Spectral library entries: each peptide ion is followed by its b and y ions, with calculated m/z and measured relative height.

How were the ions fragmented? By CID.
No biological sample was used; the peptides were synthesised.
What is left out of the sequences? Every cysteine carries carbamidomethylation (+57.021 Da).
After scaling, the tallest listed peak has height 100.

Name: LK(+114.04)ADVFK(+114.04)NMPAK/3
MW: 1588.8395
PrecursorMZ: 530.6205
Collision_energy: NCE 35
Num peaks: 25
218.15 10 y2
271.65 6 b4++
315.20 100 y3
321.18 2 b5++
356.23 28 b2
401.72 64 y6++
427.27 12 b3
446.24 40 y4
475.25 74 y7++
515.79 66 b7++
524.78 86 y8++
542.29 50 b4
560.29 78 y5
572.81 14 b8++
582.30 6 y9++
617.82 48 y10++
638.33 72 b9++
641.36 76 b5
686.86 16 b10++
722.37 50 b11++
738.89 80 y11++
788.43 44 b6
802.42 36 y6
949.49 2 y7
1030.57 4 b7

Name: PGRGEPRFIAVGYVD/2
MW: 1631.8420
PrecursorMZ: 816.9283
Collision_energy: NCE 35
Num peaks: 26
311.18 5 b3
368.20 5 b4
375.70 4 b7++
449.24 2 b8++
497.25 67 b5
505.78 4 b9++
541.30 15 b10++
552.27 2 y5
568.81 4 y10++
590.83 13 b11++
594.30 2 b6
619.34 13 b12++
623.30 2 y6
633.33 2 y11++
661.84 4 y12++
700.88 58 b13++
736.39 40 y7
739.89 13 y13++
750.40 98 b7
768.40 9 y14++
883.46 2 y8
897.47 5 b8
1010.55 4 b9
1039.56 4 y9
1136.61 100 y10
1322.67 16 y12

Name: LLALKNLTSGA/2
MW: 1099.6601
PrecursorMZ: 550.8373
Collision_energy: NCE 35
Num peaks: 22
227.18 31 b2
234.11 12 y3
298.21 22 b3
335.16 16 y4
383.76 8 b7++
411.30 13 b4
434.29 2 b8++
437.75 12 y9++
448.24 3 y5
477.80 7 b9++
494.30 11 y10++
506.31 17 b10++
539.39 15 b5
562.28 5 y6
653.43 4 b6
690.38 36 y7
766.52 29 b7
803.46 24 y8
867.57 32 b8
874.50 100 y9
954.60 11 b9
987.58 2 y10

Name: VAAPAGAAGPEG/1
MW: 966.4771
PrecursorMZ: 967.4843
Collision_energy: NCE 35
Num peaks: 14
302.13 2 y3
359.16 2 y4
430.19 3 y5
467.26 5 b6
501.23 3 y6
538.30 17 b7
558.25 8 y7
609.34 30 b8
629.29 1 y8
666.36 31 b9
726.34 100 y9
763.41 1 b10
797.38 43 y10
892.45 22 b11

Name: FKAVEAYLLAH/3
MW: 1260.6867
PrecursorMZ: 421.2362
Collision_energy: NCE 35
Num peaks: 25
156.08 8 y1
170.60 2 y3++
227.11 37 y2
276.17 3 b2
288.16 13 b5++
308.68 54 y5++
323.68 37 b6++
340.20 91 y3
344.19 28 y6++
347.21 3 b3
405.21 61 b7++
408.72 4 y7++
446.28 4 b4
453.28 100 y4
458.25 3 y8++
461.76 55 b8++
493.77 3 y9++
518.30 12 b9++
557.82 2 y10++
575.32 14 b5
616.35 27 y5
646.36 34 b6
687.38 7 y6
809.42 18 b7
922.50 2 b8

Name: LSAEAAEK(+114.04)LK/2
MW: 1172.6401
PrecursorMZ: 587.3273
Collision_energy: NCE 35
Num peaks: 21
201.12 19 b2
260.20 12 y2
272.16 11 b3
387.23 6 y6++
401.20 18 b4
451.75 3 y7++
472.24 22 b5
487.27 88 y8++
502.33 39 y3
514.27 3 b9++
530.79 66 y9++
543.28 15 b6
631.38 68 y4
672.32 11 b7
702.41 100 y5
773.45 95 y6
902.49 36 y7
914.46 19 b8
973.53 32 y8
1027.54 40 b9
1060.56 6 y9

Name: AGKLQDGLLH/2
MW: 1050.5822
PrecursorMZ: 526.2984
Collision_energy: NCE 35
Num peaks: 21
156.08 29 y1
257.16 14 b3
269.16 17 y2
341.68 2 y6++
370.24 52 b4
382.24 4 y3
392.22 2 b8++
398.22 2 y7++
439.27 68 y4
448.76 3 b9++
462.27 53 y8++
490.78 33 y9++
498.30 54 b5
554.29 34 y5
613.33 61 b6
670.35 3 b7
682.35 40 y6
783.44 20 b8
795.44 88 y7
896.52 100 b9
923.53 2 y8

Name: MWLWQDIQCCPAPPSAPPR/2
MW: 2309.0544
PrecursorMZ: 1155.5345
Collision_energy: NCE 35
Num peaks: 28
369.22 25 y3
431.21 2 b3
440.26 5 y4
527.29 2 y5
617.29 3 b4
624.35 4 y6
721.40 100 y7
725.85 2 y13++
745.35 3 b5
792.44 3 y8
847.39 2 y15++
860.38 5 b6
889.49 29 y9
940.43 14 y16++
973.46 17 b7
996.97 2 y17++
1049.52 21 y10
1101.52 7 b8
1209.55 16 y11
1261.55 6 b9
1337.61 15 y12
1421.58 8 b10
1450.69 4 y13
1565.72 6 y14
1589.67 25 b12
1693.78 3 y15
1870.81 2 b15
1941.84 9 b16

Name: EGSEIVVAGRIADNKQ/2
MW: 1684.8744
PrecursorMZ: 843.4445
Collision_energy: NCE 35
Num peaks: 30
274.10 1 b3
275.17 4 y2
389.21 33 y3
403.15 3 b4
486.76 6 y9++
504.24 14 y4
516.23 10 b5
575.28 9 y5
585.83 3 y11++
615.30 14 b6
642.38 10 y12++
688.36 9 y6
706.36 6 b14++
706.90 2 y13++
714.37 12 b7
750.41 6 y14++
770.41 18 b15++
778.92 36 y15++
785.40 9 b8
901.48 59 y8
972.52 63 y9
998.53 20 b10
1071.59 64 y10
1111.61 27 b11
1170.66 37 y11
1182.65 44 b12
1283.74 5 y12
1297.67 100 b13
1411.72 18 b14
1539.81 9 b15

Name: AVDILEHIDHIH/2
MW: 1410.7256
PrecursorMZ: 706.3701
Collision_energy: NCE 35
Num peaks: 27
269.16 9 y2
286.14 15 b3
386.20 1 y6++
399.22 12 b4
406.22 17 y3
450.72 3 y7++
503.76 1 b9++
507.26 4 y8++
512.31 6 b5
521.25 22 y4
563.80 35 y9++
572.29 24 b10++
621.32 39 y10++
628.84 14 b11++
634.33 20 y5
641.35 10 b6
670.85 4 y11++
771.39 47 y6
778.41 22 b7
891.49 29 b8
900.43 37 y7
1006.52 36 b9
1013.52 31 y8
1126.60 4 y9
1143.58 30 b10
1241.63 7 y10
1256.66 100 b11

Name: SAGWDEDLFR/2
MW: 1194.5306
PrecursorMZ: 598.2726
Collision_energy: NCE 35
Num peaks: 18
175.12 2 y1
216.10 7 b3
322.19 12 y2
402.18 17 b4
435.27 8 y3
490.73 8 y7++
517.20 9 b5
519.24 32 y8++
550.30 14 y4
554.76 9 y9++
646.25 2 b6
679.34 24 y5
761.27 4 b7
794.37 100 y6
874.36 4 b8
980.45 12 y7
1021.43 4 b9
1037.47 49 y8